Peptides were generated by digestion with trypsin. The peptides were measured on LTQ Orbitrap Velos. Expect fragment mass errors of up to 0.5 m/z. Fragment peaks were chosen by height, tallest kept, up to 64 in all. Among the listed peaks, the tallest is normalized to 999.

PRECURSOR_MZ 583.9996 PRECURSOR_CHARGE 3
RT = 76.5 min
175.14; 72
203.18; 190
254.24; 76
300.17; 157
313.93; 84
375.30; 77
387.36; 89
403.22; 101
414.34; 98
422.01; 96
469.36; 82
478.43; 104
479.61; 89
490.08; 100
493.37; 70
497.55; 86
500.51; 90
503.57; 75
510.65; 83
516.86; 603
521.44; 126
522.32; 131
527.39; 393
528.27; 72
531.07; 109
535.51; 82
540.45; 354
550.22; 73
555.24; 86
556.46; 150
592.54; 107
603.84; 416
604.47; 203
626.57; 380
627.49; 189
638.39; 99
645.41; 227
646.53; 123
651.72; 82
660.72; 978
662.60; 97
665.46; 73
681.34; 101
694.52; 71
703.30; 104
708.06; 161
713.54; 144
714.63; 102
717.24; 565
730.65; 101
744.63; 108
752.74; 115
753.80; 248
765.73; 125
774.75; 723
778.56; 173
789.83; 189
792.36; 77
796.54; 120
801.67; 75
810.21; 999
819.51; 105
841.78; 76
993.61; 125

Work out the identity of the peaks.
203.18 (y(2)), 300.17 (y(3)-H2O), 313.93 (b(5)(2+)), 414.34 (b(3)), 516.86 (b(13)(3+)), 527.39 (b(4)), 528.27 (b(4) M+1), 535.51 (b(9)(2+)), 540.45 (b(14)(3+)), 603.84 (b(10)(2+)), 626.57 (b(5)), 627.49 (b(5) M+1), 660.72 (b(11)(2+)), 681.34 (y(6)), 708.06 (b(12)-H2O(2+)), 713.54 (b(6)), 717.24 (b(12)(2+)), 765.73 (b(13)-H2O(2+)), 774.75 (b(13)(2+)), 796.54 (y(7)), 810.21 (b(14)(2+)), 841.78 (b(7))

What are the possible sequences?
RQELVSKIDHILDAL
Conf.: high, 99%

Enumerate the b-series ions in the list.
b3, b4, b5, b6, b7, b9, b10, b11, b12, b13 and b14.

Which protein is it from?
Ribophorin I (RPN1, A0AC11BZ03), residues 781 to 795; the same sequence is also encoded elsewhere (other genes: 1).

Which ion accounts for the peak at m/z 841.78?
What appears at m/z 841.78 is b(7), namely the first 7 residues (RQELVSK), charge 1+.

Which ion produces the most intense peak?
The signal at m/z 810.21 is annotated b(14)(2+): the first 14 residues (RQELVSKIDHILDA), charge 2+.